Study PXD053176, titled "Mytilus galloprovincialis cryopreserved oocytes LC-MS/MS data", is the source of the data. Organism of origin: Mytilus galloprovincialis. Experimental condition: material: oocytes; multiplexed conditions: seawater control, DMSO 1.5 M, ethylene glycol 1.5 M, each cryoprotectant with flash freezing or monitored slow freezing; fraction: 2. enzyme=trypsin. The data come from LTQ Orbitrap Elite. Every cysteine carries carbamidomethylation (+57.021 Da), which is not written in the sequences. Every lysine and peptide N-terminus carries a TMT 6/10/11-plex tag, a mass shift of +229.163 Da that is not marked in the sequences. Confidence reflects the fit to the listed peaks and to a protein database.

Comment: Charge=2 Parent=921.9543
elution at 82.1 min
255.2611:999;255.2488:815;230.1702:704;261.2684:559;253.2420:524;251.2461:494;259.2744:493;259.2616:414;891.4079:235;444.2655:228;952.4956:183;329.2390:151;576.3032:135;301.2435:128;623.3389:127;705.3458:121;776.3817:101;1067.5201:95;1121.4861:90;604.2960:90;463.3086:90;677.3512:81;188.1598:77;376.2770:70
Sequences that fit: {"VDCTAN[Deamidated]TEVCSK": "high"}
Modified residues: deamidation on N6
Intensity explained: 36%
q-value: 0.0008
Organism: Mytilus galloprovincialis
Residues whose order the peaks leave open: T7-V9
Peak labels:
  230.1702 whole tag
  301.2435 a1
  329.2390 b1
  376.2770 y1
  444.2655 b2
  463.3086 y2
  576.3032 a3
  604.2960 b3
  623.3389 y3
  677.3512 a4
  705.3458 b4
  776.3817 b5
  891.4079 b6
  952.4956 y6
  1067.5201 y7